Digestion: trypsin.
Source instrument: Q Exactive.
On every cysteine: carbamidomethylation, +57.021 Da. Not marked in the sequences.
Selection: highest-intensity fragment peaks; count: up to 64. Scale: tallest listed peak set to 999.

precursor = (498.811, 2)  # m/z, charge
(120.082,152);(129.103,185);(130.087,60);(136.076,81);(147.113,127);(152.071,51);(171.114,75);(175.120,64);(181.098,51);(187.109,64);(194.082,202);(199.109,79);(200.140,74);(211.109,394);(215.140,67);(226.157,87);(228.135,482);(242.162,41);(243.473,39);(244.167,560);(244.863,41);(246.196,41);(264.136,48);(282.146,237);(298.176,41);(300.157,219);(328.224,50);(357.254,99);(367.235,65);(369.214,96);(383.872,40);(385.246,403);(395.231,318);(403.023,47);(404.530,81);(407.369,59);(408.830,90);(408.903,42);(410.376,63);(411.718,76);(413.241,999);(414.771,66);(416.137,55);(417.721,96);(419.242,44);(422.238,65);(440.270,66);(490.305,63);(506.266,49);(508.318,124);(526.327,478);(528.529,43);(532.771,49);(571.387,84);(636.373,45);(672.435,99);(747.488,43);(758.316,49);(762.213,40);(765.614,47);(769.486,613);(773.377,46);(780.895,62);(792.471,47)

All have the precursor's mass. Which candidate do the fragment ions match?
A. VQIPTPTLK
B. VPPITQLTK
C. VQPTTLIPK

Candidate C. The counts of b and y ions that match are 5 for A, 3 for B and 8 for C.

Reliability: very strong
What each peak is: y1 +K at 147.113, y2 +P at 244.167, y3 +I at 357.254, y5 +TL at 571.387, y6 +T at 672.435, y7 +P at 769.486, y7²⁺ at 385.246, b2 +VQ at 228.135, y1-H2O at 129.103, y1-NH3 at 130.087, y2-H2O at 226.157, y8-H2O²⁺ at 440.270, b2-NH3 at 211.109, a2 at 200.140, precursor-NH3²⁺ at 490.305, int PTT-H2O at 282.146, int PTT at 300.157, int TLI at 328.224, int PTTL at 413.241, int PTTLI at 526.327